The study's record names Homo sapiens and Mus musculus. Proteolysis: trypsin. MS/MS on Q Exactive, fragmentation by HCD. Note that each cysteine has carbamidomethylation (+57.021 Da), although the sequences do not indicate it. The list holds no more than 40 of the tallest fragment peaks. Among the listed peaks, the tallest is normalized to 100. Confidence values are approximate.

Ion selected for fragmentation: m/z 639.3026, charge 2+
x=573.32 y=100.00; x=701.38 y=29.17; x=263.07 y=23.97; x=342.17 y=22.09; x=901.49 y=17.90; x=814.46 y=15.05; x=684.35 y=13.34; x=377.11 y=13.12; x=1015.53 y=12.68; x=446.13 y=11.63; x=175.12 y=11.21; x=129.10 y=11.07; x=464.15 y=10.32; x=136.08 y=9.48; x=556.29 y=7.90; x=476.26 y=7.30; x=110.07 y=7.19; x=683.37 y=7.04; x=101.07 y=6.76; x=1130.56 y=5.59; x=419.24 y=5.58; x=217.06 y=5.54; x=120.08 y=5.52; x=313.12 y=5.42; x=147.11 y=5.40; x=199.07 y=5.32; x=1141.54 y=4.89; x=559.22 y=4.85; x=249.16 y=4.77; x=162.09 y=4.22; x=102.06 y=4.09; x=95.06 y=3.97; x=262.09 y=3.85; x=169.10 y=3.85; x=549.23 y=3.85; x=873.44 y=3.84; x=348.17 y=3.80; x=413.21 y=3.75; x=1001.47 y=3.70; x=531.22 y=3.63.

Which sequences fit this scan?
M[+15.9949]DNSIQPGPFR 99%

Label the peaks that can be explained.
175.12 y_1, 419.24 y_3, 476.26 y_4, 573.32 y_5, 701.38 y_6, 814.46 y_7, 901.49 y_8, 1015.53 y_9, 1130.56 y_10, 263.07 b_2, 377.11 b_3, 464.15 b_4, 556.29 y_5-NH3, 684.35 y_6-NH3, 199.07 b_2-CH4SO, 313.12 b_3-CH4SO, 446.13 b_4-H2O, 559.22 b_5-H2O, 101.07 Imm-Q, 120.08 Imm-F

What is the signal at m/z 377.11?
That peak, m/z 377.11, is b_3: the first 3 residues (MDN), charge 1+.

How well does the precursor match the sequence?
Theoretical m/z = 639.3008, thus error = +2.8 ppm.

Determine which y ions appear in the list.
y1, y3, y4, y5, y6, y7, y8, y9 and y10.